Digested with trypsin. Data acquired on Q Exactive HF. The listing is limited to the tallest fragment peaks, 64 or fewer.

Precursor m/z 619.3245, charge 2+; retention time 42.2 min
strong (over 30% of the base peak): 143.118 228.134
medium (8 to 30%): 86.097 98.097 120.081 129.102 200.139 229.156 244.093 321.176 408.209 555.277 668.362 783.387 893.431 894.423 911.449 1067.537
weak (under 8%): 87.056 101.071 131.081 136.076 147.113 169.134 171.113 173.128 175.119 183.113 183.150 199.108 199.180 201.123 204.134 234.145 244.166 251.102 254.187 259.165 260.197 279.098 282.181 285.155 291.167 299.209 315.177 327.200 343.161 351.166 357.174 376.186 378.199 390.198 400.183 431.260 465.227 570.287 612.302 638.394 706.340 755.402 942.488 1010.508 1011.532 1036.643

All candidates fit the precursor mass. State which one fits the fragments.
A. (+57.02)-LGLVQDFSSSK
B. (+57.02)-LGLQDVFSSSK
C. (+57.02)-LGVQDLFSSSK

The answer is C.

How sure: 85%
Matched peaks:
mz,ion
86.10,Imm-L/I
101.07,Imm-Q
120.08,Imm-F
129.10,y1-H2O+
143.12,a1+
147.11,y1+
171.11,b1+
200.14,a2+
228.13,b2+
234.15,y2+
244.09,QD internal
285.16,GVQ internal
299.21,a3+
321.18,y3+
327.20,b3+
343.16,VQD internal
376.19,DLF internal
390.20,y4-H2O+
400.18,GVQD internal
408.21,y4+
555.28,y5+
570.29,b5+
668.36,y6+
783.39,y7+
893.43,y8-H2O+
894.42,y8-NH3+
911.45,y8+
1010.51,y9+
1067.54,y10+